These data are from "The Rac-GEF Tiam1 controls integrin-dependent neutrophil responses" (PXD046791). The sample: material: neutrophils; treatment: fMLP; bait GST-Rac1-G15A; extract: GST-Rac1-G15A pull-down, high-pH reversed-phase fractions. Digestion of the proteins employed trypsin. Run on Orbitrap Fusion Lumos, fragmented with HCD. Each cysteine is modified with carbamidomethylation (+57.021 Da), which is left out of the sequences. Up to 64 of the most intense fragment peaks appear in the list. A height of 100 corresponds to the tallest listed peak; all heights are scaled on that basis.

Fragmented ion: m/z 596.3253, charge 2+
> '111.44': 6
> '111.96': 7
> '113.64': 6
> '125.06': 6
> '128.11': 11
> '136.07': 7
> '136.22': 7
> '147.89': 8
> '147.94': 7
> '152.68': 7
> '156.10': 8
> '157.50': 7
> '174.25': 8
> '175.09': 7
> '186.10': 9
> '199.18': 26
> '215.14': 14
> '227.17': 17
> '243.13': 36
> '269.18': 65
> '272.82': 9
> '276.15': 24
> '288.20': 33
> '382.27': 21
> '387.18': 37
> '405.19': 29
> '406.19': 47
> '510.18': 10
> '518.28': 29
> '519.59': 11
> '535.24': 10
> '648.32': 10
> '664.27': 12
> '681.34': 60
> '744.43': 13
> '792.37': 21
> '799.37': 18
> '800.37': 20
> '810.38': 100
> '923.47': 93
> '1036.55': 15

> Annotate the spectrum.
y2 +EK = 276.15 | y3 +E = 405.19 | y4 +L = 518.28 | y5 +Y = 681.34 | y6 +E = 810.38 | y7 +L = 923.47 | y8 +L = 1036.55 | b1 +[Acetyl]-L = 156.10 | b2 +L = 269.18 | b3 +L = 382.27 | y3-H2O = 387.18 | y6-H2O = 792.37 | a1 = 128.11 | int(LL-CO) = 199.18 | int(LE-CO) = 215.14 | int(LL) = 227.17 | int(LE) = 243.13 | int(LEY) = 406.19 | int(EYLE) = 535.24 | Imm-Y = 136.07

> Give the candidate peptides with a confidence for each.
[Acetyl]-LLLEYLEEK
Estimated confidence: very likely